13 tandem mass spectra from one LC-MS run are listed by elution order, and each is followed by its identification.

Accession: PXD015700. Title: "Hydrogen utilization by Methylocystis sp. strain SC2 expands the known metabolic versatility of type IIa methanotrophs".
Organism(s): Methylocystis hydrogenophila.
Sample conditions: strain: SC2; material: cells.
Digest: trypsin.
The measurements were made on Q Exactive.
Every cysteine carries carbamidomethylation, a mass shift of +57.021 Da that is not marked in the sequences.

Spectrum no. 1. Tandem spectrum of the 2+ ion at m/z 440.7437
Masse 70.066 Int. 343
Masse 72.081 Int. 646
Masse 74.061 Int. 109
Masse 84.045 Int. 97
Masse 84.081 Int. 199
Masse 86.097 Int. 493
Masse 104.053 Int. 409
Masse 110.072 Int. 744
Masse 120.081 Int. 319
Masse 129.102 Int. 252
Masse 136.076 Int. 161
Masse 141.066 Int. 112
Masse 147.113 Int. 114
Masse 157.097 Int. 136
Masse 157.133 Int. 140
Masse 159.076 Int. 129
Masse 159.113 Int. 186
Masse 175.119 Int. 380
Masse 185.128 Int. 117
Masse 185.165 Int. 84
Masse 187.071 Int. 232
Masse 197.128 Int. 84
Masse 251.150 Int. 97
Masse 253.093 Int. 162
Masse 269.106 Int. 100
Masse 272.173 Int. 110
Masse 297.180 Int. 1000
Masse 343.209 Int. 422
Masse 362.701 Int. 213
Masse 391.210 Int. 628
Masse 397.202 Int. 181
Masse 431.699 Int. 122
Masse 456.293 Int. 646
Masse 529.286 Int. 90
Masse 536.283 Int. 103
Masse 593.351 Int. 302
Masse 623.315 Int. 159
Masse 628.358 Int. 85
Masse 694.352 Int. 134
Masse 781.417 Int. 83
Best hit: VGMHLAPR
Conf.: confident, 99%
Marked peaks:
175.119 y(1) +R
272.173 y(2) +P
343.209 y(3) +A
456.293 y(4) +L
593.351 y(5) +H
297.180 y(5)²⁺
362.701 y(6)²⁺ +M
781.417 y(7) +G
391.210 y(7)²⁺
157.097 b(2) +VG
129.102 a(2)
157.133 int LA-CO
185.128 int LA
251.150 int HL
269.106 int MH
70.066 P immonium
72.081 V immonium
86.097 L/I immonium
104.053 M immonium
110.072 H immonium

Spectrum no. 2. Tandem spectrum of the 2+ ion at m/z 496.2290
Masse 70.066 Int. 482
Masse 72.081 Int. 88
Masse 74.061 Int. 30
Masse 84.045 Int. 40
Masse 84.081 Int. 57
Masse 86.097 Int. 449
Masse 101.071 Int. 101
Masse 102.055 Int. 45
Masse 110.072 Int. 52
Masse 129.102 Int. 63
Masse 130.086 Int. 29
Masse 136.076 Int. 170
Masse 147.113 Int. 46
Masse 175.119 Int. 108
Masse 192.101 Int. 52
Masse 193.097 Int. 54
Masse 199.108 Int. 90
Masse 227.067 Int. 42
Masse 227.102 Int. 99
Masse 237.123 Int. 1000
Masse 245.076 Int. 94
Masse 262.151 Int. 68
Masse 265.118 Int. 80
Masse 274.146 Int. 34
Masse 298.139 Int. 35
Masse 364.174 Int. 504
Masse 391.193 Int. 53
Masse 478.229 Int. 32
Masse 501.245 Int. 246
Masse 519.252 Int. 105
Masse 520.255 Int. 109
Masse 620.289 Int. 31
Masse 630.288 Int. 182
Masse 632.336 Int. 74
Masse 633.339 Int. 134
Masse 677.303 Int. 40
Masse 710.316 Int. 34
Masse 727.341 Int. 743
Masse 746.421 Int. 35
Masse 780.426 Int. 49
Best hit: TYPEYYR
Conf.: probable, 95%
Marked peaks:
175.119 y(1) +R
501.245 y(3) +YY
630.288 y(4) +E
727.341 y(5) +P
364.174 y(5)²⁺
265.118 b(2) +TY
710.316 y(5)-NH3
74.061 a(1)
237.123 a(2)
199.108 int PE-CO
227.102 int PE
70.066 P immonium
84.045 E-H2O immonium
102.055 E immonium
136.076 Y immonium

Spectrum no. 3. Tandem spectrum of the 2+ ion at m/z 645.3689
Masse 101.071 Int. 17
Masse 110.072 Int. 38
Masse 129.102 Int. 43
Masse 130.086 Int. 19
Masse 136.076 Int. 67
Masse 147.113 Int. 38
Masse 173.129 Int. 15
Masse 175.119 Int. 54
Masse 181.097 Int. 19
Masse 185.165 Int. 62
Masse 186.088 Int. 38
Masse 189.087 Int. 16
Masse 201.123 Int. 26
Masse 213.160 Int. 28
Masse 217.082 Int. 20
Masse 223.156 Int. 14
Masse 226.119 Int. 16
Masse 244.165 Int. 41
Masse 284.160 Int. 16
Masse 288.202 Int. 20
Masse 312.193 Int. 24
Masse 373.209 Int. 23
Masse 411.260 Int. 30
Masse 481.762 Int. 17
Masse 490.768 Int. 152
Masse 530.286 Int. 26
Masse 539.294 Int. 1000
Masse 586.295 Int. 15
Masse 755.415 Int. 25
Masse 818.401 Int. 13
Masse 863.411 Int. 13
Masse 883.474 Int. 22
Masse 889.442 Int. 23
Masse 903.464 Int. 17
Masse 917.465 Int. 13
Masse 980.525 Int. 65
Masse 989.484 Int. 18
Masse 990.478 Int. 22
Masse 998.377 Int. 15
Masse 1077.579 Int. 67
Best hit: VIPPQSSVGIHR
Conf.: probable, 90%
Marked peaks:
175.119 y(1) +R
755.415 y(7)
883.474 y(8) +Q
980.525 y(9) +P
490.768 y(9)²⁺
1077.579 y(10) +P
539.294 y(10)²⁺
213.160 b(2) +VI
481.762 y(9)-H2O²⁺
530.286 y(10)-H2O²⁺
185.165 a(2)
226.119 int PQ
101.071 Q immonium
110.072 H immonium

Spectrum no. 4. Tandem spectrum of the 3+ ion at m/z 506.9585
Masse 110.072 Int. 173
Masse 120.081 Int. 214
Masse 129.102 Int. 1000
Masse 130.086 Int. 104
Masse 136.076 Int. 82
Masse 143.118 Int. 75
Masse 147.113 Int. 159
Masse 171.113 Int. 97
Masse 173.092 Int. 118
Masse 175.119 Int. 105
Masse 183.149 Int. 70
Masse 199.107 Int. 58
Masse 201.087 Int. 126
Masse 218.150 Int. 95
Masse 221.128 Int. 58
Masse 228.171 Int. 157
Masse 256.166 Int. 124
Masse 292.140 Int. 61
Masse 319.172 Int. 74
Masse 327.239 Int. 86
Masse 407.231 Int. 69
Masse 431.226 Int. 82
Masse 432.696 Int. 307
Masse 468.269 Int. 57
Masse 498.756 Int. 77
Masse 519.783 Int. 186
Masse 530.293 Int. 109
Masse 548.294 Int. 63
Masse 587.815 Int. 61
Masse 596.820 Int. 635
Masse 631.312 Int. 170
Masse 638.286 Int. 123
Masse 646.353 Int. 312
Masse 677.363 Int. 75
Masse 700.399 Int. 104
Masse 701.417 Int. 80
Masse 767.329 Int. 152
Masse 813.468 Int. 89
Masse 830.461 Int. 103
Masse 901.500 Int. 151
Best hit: VKVPGHAEEVLAAAK
Conf.: confident, 99%
Marked peaks:
147.113 y(1) +K
218.150 y(2) +A
701.417 y(7)
830.461 y(8) +E
901.500 y(9) +A
519.783 y(10)²⁺ +H
548.294 y(11)²⁺ +G
596.820 y(12)²⁺ +P
646.353 y(13)²⁺ +V
228.171 b(2) +VK
327.239 b(3) +V
129.102 y(1)-H2O
130.086 y(1)-NH3
587.815 y(12)-H2O²⁺
256.166 int LAA
292.140 int PGH
110.072 H immonium

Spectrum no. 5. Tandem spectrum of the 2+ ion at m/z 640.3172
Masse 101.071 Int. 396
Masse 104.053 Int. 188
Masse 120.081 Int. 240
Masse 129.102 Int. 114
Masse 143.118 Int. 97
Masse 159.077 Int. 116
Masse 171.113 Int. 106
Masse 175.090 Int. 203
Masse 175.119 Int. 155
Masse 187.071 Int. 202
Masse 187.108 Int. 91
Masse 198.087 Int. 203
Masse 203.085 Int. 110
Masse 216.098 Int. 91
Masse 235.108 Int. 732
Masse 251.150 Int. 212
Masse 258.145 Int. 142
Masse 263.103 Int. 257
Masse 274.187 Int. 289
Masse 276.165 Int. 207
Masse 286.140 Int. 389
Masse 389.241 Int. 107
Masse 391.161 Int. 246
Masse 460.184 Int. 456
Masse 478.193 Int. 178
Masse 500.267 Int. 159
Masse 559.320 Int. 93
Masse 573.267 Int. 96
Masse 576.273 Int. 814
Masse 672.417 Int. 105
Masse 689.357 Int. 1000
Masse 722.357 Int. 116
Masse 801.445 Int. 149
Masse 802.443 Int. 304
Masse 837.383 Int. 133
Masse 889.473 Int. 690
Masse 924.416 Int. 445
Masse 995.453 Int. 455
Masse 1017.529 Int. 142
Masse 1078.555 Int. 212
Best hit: DFQSIIGNETR
Conf.: confident, 99%
Marked peaks:
175.119 y(1) +R
276.165 y(2) +T
576.273 y(5) +GNE
689.357 y(6) +I
802.443 y(7) +I
889.473 y(8) +S
1017.529 y(9) +Q
263.103 b(2) +DF
391.161 b(3) +Q
478.193 b(4) +S
500.267 y(9)-H2O²⁺
460.184 b(4)-H2O
573.267 b(5)-H2O
235.108 a(2)
143.118 int IG-CO
171.113 int IG
198.087 int QS-H2O
216.098 int QS
101.071 Q immonium
120.081 F immonium

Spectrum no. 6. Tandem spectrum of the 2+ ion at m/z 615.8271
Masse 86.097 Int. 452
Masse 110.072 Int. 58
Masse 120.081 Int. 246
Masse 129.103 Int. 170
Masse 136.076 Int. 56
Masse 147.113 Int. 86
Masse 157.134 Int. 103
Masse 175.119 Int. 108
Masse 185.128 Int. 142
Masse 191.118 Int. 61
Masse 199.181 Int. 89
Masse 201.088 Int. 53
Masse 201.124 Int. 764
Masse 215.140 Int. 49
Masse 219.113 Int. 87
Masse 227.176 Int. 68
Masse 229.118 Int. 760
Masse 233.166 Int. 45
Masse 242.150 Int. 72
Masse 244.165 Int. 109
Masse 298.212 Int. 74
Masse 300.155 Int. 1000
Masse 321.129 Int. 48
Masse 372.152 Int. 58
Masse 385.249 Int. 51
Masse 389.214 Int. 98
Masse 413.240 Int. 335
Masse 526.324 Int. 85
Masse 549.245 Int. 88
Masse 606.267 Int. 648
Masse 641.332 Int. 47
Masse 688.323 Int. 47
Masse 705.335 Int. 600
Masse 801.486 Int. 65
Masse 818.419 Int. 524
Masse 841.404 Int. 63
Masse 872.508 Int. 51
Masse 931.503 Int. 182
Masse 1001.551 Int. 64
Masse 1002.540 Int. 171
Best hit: DLALLVGCNQK
Conf.: confident, 99%
Marked peaks:
147.113 y(1) +K
389.214 y(3) +NQ
549.245 y(4) +C
606.267 y(5) +G
705.335 y(6) +V
818.419 y(7) +L
931.503 y(8) +L
1002.540 y(9) +A
229.118 b(2) +DL
300.155 b(3) +A
413.240 b(4) +L
526.324 b(5) +L
129.103 y(1)-H2O
201.124 a(2)
157.134 int LA-CO
185.128 int LA
199.181 int LL-CO
227.176 int LL
298.212 int LAL
86.097 L/I immonium

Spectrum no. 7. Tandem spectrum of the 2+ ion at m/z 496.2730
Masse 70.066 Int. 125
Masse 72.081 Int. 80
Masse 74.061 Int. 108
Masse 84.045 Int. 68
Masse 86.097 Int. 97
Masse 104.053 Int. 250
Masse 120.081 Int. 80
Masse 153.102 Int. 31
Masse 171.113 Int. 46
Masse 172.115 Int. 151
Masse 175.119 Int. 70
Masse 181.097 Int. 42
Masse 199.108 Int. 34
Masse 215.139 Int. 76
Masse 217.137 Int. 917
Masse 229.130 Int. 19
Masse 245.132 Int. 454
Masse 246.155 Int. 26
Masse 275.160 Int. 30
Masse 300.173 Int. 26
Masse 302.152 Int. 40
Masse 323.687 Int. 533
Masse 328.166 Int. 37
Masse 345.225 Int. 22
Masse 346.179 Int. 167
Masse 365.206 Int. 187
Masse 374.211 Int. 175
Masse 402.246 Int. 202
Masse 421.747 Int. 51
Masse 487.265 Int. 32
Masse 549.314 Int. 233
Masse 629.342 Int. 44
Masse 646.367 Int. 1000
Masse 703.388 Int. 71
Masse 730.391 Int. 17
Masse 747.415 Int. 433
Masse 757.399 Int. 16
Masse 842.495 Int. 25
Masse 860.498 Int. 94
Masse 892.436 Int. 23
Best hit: MLTPFGVAR
Conf.: confident, 99%
Marked peaks:
175.119 y(1) +R
246.155 y(2) +A
345.225 y(3) +V
402.246 y(4) +G
549.314 y(5) +F
275.160 y(5)²⁺
646.367 y(6) +P
323.687 y(6)²⁺
747.415 y(7) +T
374.211 y(7)²⁺
860.498 y(8) +L
245.132 b(2) +ML
346.179 b(3) +T
229.130 y(2)-NH3
629.342 y(6)-NH3
730.391 y(7)-NH3
365.206 y(7)-H2O²⁺
842.495 y(8)-H2O
421.747 y(8)-H2O²⁺
328.166 b(3)-H2O
217.137 a(2)
487.265 prec-H2O²⁺
171.113 int VA
181.097 int TP-H2O
199.108 int TP
215.139 int LT
302.152 int PFG
70.066 P immonium
72.081 V immonium
74.061 T immonium
86.097 L/I immonium
104.053 M immonium
120.081 F immonium

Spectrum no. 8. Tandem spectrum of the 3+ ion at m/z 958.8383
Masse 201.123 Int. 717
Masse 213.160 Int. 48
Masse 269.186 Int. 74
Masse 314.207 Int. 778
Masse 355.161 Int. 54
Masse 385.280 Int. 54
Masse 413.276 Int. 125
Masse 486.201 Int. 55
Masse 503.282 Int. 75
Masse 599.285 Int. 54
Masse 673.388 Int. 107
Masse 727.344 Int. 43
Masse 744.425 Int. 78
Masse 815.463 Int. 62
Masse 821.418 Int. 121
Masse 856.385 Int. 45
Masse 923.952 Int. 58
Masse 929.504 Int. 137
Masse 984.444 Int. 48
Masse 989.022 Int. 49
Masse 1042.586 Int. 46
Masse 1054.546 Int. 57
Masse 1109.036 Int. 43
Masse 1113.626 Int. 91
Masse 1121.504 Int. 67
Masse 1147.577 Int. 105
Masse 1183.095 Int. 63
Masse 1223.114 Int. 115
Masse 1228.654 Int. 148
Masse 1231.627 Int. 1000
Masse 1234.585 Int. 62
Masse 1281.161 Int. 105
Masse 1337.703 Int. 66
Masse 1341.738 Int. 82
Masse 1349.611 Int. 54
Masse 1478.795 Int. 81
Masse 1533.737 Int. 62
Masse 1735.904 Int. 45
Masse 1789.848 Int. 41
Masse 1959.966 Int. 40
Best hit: TVIVPAGEMIQEQHIDAINAAGIQEVK
Conf.: confident, 99%
Marked peaks:
503.282 y(4)
673.388 y(6) +GI
744.425 y(7) +A
815.463 y(8) +A
929.504 y(9) +N
1042.586 y(10) +I
1113.626 y(11) +A
1228.654 y(12) +D
1341.738 y(13) +I
1478.795 y(14) +H
1735.904 y(16) +EQ
989.022 y(18)²⁺ +IQ
1054.546 y(19)²⁺ +M
1147.577 y(21)²⁺ +GE
1183.095 y(22)²⁺ +A
1231.627 y(23)²⁺ +P
1281.161 y(24)²⁺ +V
1337.703 y(25)²⁺ +I
201.123 b(2) +TV
314.207 b(3) +I
413.276 b(4) +V
1223.114 y(23)-NH3²⁺
385.280 a(4)
213.160 int VI
355.161 int PAGE
486.201 int PAGEM
599.285 int PAGEMI

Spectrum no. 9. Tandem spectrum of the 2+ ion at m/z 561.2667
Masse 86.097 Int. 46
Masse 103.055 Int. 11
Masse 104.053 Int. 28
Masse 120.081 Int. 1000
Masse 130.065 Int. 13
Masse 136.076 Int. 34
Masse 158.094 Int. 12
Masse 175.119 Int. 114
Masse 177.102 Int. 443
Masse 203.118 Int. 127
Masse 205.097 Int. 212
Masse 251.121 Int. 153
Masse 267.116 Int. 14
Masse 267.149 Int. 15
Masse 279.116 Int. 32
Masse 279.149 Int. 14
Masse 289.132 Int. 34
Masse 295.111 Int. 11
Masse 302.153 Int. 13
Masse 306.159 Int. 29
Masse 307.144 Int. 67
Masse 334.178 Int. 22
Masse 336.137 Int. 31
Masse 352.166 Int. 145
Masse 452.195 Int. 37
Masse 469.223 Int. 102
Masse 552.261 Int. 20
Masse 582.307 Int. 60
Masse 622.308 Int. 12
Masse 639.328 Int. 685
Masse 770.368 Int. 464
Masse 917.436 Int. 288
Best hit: GFFMGLYMR
Conf.: confident, 99%
Marked peaks:
175.119 y(1) +R
306.159 y(2) +M
469.223 y(3) +Y
582.307 y(4) +L
639.328 y(5) +G
770.368 y(6) +M
917.436 y(7) +F
205.097 b(2) +GF
352.166 b(3) +F
158.094 y(1)-NH3
289.132 y(2)-NH3
452.195 y(3)-NH3
622.308 y(5)-NH3
177.102 a(2)
552.261 prec-H2O²⁺
251.121 int FM-CO
267.116 int YM-CO
279.116 int FM
295.111 int YM
302.153 int MGL
334.178 int GLY
336.137 int FMG
86.097 L/I immonium
104.053 M immonium
120.081 F immonium
136.076 Y immonium

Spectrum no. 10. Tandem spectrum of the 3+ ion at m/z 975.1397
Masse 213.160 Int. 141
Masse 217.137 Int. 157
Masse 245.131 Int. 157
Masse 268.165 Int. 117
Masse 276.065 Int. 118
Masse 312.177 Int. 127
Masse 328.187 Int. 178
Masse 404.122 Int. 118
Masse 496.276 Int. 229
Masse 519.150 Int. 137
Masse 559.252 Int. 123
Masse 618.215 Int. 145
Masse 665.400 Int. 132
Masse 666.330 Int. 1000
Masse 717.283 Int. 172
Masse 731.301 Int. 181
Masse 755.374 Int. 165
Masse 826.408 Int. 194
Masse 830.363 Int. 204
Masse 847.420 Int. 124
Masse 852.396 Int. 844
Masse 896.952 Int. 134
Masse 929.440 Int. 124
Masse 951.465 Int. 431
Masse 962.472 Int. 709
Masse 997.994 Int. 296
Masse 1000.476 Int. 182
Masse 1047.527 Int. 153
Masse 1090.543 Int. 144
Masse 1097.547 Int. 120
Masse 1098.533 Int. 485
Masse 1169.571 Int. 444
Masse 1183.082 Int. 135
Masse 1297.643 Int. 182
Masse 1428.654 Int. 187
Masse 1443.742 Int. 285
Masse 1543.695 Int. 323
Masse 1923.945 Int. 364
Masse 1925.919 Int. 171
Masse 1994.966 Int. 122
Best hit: VIDCAGDVVAPGLIDMQAFVGEPGAEHR
Conf.: confident, 99%
Marked peaks:
312.177 y(2) +HR
666.330 y(6)
852.396 y(8) +GE
951.465 y(9) +V
1098.533 y(10) +F
1169.571 y(11) +A
1543.695 y(14) +DMQ
1923.945 y(18)
962.472 y(18)²⁺
1994.966 y(19) +A
997.994 y(19)²⁺
1047.527 y(20)²⁺ +V
1183.082 y(23)²⁺ +GDV
213.160 b(2) +VI
328.187 b(3) +D
559.252 b(5) +CA
731.301 b(7) +GD
830.363 b(8) +V
929.440 b(9) +V
1000.476 b(10) +A
268.165 int VAP
276.065 int DC
404.122 int DCAG
496.276 int PGLID

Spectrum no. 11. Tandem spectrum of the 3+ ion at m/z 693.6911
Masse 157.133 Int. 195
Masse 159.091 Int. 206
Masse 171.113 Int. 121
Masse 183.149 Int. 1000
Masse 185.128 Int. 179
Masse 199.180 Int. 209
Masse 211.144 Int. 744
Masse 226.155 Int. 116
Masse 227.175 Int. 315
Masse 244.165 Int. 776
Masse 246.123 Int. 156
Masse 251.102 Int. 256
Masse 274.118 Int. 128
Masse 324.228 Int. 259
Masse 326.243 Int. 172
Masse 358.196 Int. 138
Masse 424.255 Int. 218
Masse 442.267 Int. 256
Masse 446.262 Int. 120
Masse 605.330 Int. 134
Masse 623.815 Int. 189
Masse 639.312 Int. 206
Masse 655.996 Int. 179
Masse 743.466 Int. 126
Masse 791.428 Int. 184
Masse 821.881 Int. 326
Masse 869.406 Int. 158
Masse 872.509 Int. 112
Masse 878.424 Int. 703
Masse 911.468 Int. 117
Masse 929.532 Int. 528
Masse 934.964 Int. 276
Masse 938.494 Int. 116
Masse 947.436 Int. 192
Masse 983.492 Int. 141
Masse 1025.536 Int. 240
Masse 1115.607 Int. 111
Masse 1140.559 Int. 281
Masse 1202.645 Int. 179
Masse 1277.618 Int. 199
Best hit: LPILSFMHDSFVSYPTPK
Conf.: confident, 99%
Marked peaks:
244.165 y(2) +PK
442.267 y(4) +PT
605.330 y(5) +Y
791.428 y(7) +VS
938.494 y(8) +F
1025.536 y(9) +S
1140.559 y(10) +D
1277.618 y(11) +H
639.312 y(11)²⁺
821.881 y(14)²⁺ +SFM
878.424 y(15)²⁺ +L
934.964 y(16)²⁺ +I
983.492 y(17)²⁺ +P
655.996 y(17)³⁺
211.144 b(2) +LP
324.228 b(3) +I
226.155 y(2)-H2O
424.255 y(4)-H2O
183.149 a(2)
199.180 int IL-CO
227.175 int IL
251.102 int SY

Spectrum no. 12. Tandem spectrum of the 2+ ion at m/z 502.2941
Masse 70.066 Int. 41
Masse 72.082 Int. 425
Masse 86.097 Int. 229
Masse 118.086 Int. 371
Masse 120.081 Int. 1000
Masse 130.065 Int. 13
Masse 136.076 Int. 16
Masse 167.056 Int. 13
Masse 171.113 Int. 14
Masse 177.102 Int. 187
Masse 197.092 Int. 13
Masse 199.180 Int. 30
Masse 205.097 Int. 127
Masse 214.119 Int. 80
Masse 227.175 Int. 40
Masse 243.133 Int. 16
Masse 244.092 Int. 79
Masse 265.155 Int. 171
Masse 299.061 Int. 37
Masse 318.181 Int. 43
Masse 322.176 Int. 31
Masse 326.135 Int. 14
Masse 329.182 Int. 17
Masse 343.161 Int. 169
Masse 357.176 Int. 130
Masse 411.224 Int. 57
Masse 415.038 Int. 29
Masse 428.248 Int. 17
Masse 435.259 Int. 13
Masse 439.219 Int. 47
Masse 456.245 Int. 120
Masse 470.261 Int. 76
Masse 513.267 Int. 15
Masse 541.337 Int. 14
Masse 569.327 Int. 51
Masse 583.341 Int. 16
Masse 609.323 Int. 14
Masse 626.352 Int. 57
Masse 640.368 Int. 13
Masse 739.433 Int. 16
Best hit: VNELILGFV
Conf.: confident, 99%
Marked peaks:
118.086 y(1) +V
265.155 y(2) +F
322.176 y(3) +G
435.259 y(4) +L
214.119 b(2) +VN
343.161 b(3) +E
456.245 b(4) +L
569.327 b(5) +I
739.433 b(7) +LG
197.092 b(2)-NH3
326.135 b(3)-NH3
439.219 b(4)-NH3
428.248 a(4)
541.337 a(5)
171.113 int LG
177.102 int GF-CO
199.180 int LI-CO
205.097 int GF
227.175 int LI
243.133 int EL
244.092 int NE
318.181 int LGF
357.176 int NEL
470.261 int NELI
72.082 V immonium
86.097 L/I immonium
120.081 F immonium

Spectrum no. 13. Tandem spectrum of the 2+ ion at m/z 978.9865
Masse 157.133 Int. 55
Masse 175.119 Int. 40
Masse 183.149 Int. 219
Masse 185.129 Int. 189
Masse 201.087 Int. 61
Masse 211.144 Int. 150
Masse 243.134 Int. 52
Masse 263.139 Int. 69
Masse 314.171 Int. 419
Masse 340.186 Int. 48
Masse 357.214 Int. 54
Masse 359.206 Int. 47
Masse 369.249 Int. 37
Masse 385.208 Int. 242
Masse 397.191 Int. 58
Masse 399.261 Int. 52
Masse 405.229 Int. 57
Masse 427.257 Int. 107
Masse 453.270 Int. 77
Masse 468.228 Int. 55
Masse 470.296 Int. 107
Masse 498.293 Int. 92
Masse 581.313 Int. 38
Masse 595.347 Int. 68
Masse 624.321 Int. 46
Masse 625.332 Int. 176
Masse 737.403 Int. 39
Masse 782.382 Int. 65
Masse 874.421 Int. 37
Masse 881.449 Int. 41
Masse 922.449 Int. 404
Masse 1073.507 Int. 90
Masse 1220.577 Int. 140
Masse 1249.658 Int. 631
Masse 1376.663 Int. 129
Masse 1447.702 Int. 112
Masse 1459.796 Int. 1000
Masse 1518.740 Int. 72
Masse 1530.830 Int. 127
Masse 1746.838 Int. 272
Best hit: LPPMAAGVFGYLGYDMVR
Conf.: confident, 99%
Marked peaks:
175.119 y(1) +R
405.229 y(3) +MV
1073.507 y(9)
1220.577 y(10) +F
1376.663 y(12) +GV
1447.702 y(13) +A
1518.740 y(14) +A
1746.838 y(16) +PM
922.449 y(17)²⁺ +P
211.144 b(2) +LP
581.313 b(6)
737.403 b(8) +GV
183.149 a(2)
397.191 int PPMA
468.228 int PPMAA
Likely interfering peptide: LAELAPIPGTLVFFESPR, charge 2, m/z 979.04; its peaks: b(2) 185.129, b(3) 314.171, y(3) 359.206, b(4) 427.257, b(5) 498.293, b(6) 595.347, y(6) 782.382, y(7) 881.449, y(11) 1249.658, y(13) 1459.796, y(14) 1530.830